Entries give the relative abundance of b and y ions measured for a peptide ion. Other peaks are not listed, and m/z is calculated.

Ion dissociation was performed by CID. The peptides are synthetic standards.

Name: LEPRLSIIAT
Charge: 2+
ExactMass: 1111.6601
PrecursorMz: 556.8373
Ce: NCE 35
Mz: [191.10, 243.13, 304.19, 417.27, 435.77, 461.79, 497.31, 500.30, 504.30, 617.39, 696.40, 809.49, 870.54, 922.57, 993.61, 999.58]
I: [4, 12, 4, 10, 18, 16, 100, 69, 9, 1, 4, 15, 21, 19, 6, 7]
annotation: ["y2", "b2", "y3", "y4", "y8²⁺", "b8²⁺", "b9²⁺", "y9²⁺", "y5", "y6", "b6", "b7", "y8", "b8", "b9", "y9"]

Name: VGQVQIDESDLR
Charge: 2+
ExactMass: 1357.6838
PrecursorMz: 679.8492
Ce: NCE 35
Mz: [285.16, 288.20, 384.22, 403.23, 424.21, 488.24, 490.26, 512.28, 537.77, 601.80, 619.30, 625.37, 630.31, 734.33, 740.39, 847.42, 869.44, 956.47, 975.47, 1071.50, 1074.54, 1184.58, 1259.62]
I: [27, 32, 18, 4, 1, 1, 16, 18, 2, 16, 23, 33, 13, 84, 12, 70, 8, 3, 100, 31, 42, 4, 2]
annotation: ["b3", "y2", "b4", "y3", "y7²⁺", "y8²⁺", "y4", "b5", "y9²⁺", "y10²⁺", "y5", "b6", "y11²⁺", "y6", "b7", "y7", "b8", "b9", "y8", "b10", "y9", "b11", "y11"]

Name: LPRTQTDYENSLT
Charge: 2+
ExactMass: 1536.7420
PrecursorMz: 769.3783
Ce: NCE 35
Mz: [233.15, 349.20, 367.25, 406.72, 434.22, 552.77, 563.27, 596.35, 609.79, 653.31, 697.40, 709.85, 712.84, 726.33, 812.43, 942.41, 975.49, 1070.46, 1104.53, 1171.51, 1218.57, 1305.61, 1327.61, 1418.69]
I: [1, 1, 5, 4, 2, 2, 3, 18, 8, 55, 9, 100, 10, 8, 31, 2, 21, 1, 27, 5, 14, 15, 1, 2]
annotation: ["y2", "b6²⁺", "b3", "b7²⁺", "y4", "b9²⁺", "y5", "b5", "b10²⁺", "b11²⁺", "b6", "b12²⁺", "y12²⁺", "y6", "b7", "y8", "b8", "y9", "b9", "y10", "b10", "b11", "y11", "b12"]

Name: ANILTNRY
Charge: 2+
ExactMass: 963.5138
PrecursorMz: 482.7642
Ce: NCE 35
Mz: [182.08, 186.09, 299.17, 338.18, 390.22, 392.23, 412.26, 447.25, 452.23, 513.30, 553.27, 666.36, 779.44, 783.45]
I: [20, 38, 52, 3, 8, 16, 42, 3, 27, 11, 100, 99, 31, 18]
annotation: ["y1", "b2", "b3", "y2", "y6²⁺", "b7²⁺", "b4", "y7²⁺", "y3", "b5", "y4", "y5", "y6", "b7"]

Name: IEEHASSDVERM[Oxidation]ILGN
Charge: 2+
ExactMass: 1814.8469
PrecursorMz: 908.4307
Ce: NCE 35
Mz: [509.24, 563.29, 580.27, 618.80, 627.29, 667.30, 700.81, 719.39, 722.85, 754.34, 757.35, 787.37, 813.89, 842.40, 848.43, 851.89, 869.36, 947.50, 968.43, 1062.52, 1097.47, 1149.56, 1236.59, 1253.58, 1307.63, 1400.61, 1513.70]
I: [5, 4, 11, 1, 4, 5, 28, 9, 11, 3, 40, 12, 99, 100, 6, 9, 17, 9, 5, 3, 8, 5, 13, 6, 9, 2, 3]
annotation: ["b4", "y5", "b5", "y11²⁺", "b11²⁺", "b6", "b12²⁺", "y6", "y13²⁺", "b7", "b13²⁺", "y14²⁺", "b14²⁺", "b15²⁺", "y7", "y15²⁺", "b8", "y8", "b9", "y9", "b10", "y10", "y11", "b11", "y12", "b12", "b13"]